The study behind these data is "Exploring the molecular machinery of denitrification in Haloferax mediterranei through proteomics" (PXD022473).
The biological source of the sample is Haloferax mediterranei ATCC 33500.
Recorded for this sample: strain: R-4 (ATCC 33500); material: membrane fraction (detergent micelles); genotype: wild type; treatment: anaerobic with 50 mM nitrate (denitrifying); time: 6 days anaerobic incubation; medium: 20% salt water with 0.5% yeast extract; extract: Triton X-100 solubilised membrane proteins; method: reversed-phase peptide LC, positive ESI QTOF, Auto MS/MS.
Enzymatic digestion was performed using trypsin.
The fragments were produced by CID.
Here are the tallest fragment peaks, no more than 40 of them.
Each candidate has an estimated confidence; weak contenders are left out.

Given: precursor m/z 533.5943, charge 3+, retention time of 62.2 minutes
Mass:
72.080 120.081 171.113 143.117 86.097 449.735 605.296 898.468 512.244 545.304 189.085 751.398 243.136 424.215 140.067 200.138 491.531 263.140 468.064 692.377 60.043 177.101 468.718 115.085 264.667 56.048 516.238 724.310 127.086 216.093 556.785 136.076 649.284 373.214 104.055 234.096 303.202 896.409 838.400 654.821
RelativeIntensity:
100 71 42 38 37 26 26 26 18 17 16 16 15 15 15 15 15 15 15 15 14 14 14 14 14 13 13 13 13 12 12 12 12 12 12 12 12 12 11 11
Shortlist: no confident match
Measured neutral mass: 1597.761 Da